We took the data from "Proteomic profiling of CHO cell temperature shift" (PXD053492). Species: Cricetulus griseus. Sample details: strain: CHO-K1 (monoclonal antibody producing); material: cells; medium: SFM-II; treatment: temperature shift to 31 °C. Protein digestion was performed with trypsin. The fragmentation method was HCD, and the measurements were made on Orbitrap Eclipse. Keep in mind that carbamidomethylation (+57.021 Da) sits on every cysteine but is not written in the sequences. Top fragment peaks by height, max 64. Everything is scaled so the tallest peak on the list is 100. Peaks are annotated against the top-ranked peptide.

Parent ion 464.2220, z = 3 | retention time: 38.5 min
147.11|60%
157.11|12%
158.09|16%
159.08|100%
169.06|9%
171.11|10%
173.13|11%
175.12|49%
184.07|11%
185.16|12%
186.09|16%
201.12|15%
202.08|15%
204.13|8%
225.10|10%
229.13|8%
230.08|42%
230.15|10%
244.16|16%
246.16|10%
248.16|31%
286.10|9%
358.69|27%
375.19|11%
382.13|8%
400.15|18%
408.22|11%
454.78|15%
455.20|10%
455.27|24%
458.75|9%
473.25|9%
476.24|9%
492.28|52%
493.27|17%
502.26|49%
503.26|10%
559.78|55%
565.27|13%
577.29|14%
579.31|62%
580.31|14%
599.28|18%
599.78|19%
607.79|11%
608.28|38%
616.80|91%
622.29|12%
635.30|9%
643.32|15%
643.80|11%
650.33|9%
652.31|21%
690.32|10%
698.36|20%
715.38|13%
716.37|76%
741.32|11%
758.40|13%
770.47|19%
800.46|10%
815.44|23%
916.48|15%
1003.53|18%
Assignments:
m/z 147.11: y1
m/z 158.09: int. AN-CO
m/z 159.08: b2
m/z 173.13: int. TV-CO
m/z 186.09: int. AN
m/z 201.12: int. TV
m/z 202.08: int. ND-CO
m/z 225.10: int. HS
m/z 230.08: int. ND
m/z 230.15: y2-H2O
m/z 248.16: y2
m/z 358.69: y6++
m/z 408.22: y7++
m/z 458.75: y8++
m/z 492.28: y4
m/z 502.26: y9++
m/z 559.78: y10++
m/z 579.31: y5
m/z 607.79: y11-H2O++
m/z 608.28: y11-NH3++
m/z 616.80: y11++
m/z 643.32: y12-H2O++
m/z 643.80: y12-NH3++
m/z 652.31: y12++
m/z 698.36: y6-H2O
m/z 716.37: y6
m/z 815.44: y7
m/z 916.48: y8
m/z 1003.53: y9
Proposed sequence: SANDSTVHSPFTK - 99%
Molecular formula: C59H91N17O22 | Mass error: -6.0 ppm | Explained intensity: 67% | Bonds covered: 11 of 12 | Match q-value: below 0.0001 | Measured neutral mass: 1389.644 Da